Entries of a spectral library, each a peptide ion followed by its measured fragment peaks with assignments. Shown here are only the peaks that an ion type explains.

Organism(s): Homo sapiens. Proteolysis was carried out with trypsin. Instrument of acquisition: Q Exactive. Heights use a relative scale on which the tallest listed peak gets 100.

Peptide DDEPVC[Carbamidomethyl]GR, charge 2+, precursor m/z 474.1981
175.12, int 3 y1
203.07, int 5 a2
231.06, int 7 b2
232.14, int 3 y2
294.65, int 9 y5++
375.14, int 3 y3-NH3
392.17, int 15 y3
491.24, int 12 y4
588.29, int 100 y5
Chance of being right: 0.99

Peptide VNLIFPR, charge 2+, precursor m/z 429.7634
175.12, int 5 y1
186.12, int 1 a2
197.09, int 3 b2-NH3
199.18, int 2 int. LI-CO
200.14, int 2 int. NL-CO
214.12, int 16 b2
227.18, int 1 int. LI
228.13, int 2 int. NL
255.15, int 10 y2-NH3
272.17, int 8 y2
327.20, int 4 b3
402.21, int 8 y3-NH3
419.24, int 50 y3
532.32, int 69 y4
645.41, int 100 y5
742.43, int 21 y6-NH3
759.45, int 81 y6
Chance of being right: 0.99

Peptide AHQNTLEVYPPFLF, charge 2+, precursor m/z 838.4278
120.08, int 2 immonium F
136.08, int 2 immonium Y
195.11, int 1 int. PP
209.10, int 1 b2
217.13, int 3 int. PF-CO
245.13, int 4 int. PF
261.13, int 1 int. YP
279.17, int 2 y2
337.16, int 1 b3
342.18, int 9 int. PPF
358.21, int 5 int. PFL
455.27, int 14 int. PPFL
523.29, int 7 y4
620.34, int 100 y5
893.45, int 86 b8
1056.52, int 98 b9
Chance of being right: 0.99

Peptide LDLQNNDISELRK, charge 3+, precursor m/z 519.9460
201.12, int 9 a2
229.12, int 7 b2
242.15, int 4 int. LQ
416.30, int 12 y3
472.18, int 3 int. QNND
544.79, int 7 y9++
545.35, int 10 y4
599.81, int 38 y10-H2O++
608.82, int 8 y10++
632.37, int 94 y5
665.37, int 10 y11++
714.36, int 15 y12-NH3++
722.88, int 12 y12++
745.46, int 42 y6
813.37, int 9 b7
860.49, int 34 y7
974.53, int 32 y8
1071.55, int 29 y9-NH3
1088.57, int 100 y9
Chance of being right: 0.99

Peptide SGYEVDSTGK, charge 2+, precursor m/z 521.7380
129.10, int 2 y1-H2O
136.08, int 21 immonium Y
145.06, int 1 b2
147.11, int 1 y1
204.13, int 5 y2
265.12, int 6 int. YE-CO
293.11, int 7 int. YE
305.18, int 5 y3
308.13, int 4 b3
392.22, int 14 y4
507.24, int 31 y5
606.31, int 72 y6
717.34, int 30 y7-H2O
735.35, int 100 y7
Chance of being right: 0.99